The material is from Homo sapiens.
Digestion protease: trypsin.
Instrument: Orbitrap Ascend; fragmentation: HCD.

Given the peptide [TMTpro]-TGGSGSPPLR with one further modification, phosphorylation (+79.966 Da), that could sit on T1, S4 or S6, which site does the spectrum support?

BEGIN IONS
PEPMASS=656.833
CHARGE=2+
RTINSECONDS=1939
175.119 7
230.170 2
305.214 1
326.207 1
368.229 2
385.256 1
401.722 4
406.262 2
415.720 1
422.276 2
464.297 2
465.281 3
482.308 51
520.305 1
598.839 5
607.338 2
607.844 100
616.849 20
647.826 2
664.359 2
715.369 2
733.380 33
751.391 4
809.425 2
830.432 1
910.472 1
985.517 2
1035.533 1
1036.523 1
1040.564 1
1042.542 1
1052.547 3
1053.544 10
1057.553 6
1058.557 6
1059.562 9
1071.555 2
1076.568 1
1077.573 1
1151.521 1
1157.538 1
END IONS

Answer: S6 ([TMTpro]-TGGSGS[Phospho]PPLR). It is S6, and not S4, that fits b4 at 607.338 and b5 at 664.359. The fragment evidence, b1 at 406.262, b4 at 607.338 and b5 at 664.359, agrees with S6 but not with T1.

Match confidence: 99%
Identified fragments:
  607.84 parent-H3PO4++
  482.31 y4
  733.38 b6-H3PO4
  175.12 y1
  465.28 y4-NH3
  406.26 b1
  809.43 y9-H3PO4
  368.23 y3-NH3
  607.34 b4
  647.83 parent-H2O++
  464.30 y4-H2O
  664.36 b5
  830.43 b7-H3PO4
  1040.56 b9-H3PO4
  385.26 y3
  305.21 intact tag
  520.31 b3